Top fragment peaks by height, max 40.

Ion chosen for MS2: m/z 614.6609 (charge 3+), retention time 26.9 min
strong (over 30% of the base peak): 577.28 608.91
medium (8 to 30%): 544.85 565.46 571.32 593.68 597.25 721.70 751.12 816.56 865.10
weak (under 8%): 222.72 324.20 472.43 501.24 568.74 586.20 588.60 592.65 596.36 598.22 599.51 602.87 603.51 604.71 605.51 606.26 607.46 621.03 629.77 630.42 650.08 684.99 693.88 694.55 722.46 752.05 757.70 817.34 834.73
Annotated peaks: 608.91 = p-H2O^3 | 751.12 = y12^2 | 816.56 = y13^2 | 565.46 = y9^2 | 544.85 = y13^3 | 865.10 = y14^2 | 571.32 = y14-H2O^3 or y14-NH3^3 | 629.77 = y10^2 | 693.88 = y11^2 | 324.20 = b3-H2O | 472.43 = y8^2
Leading candidate: LPMNKEWPSSLDLRR
Certainty: 0.99
Modifications: none
Calculated mass: 1840.9618 Da
Precursor mass error: -0.5 ppm
Matched intensity: 36%
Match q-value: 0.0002
Protein: Carbamoyl-phosphate synthase [ammonia], mitochondrial (CPS1, A0A5F5PLR6)
Protein positions: 843-857
Taxon: Equus caballus
Precursor neutral mass: 1840.961 Da
Order taken from the database: P8-R15

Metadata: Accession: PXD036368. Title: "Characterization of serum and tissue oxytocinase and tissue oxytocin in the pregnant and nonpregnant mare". Species of origin: Equus caballus. Enzymatic digestion was performed using trypsin. Spectra were acquired on Orbitrap Fusion. Fragment tolerance: 0.5 m/z.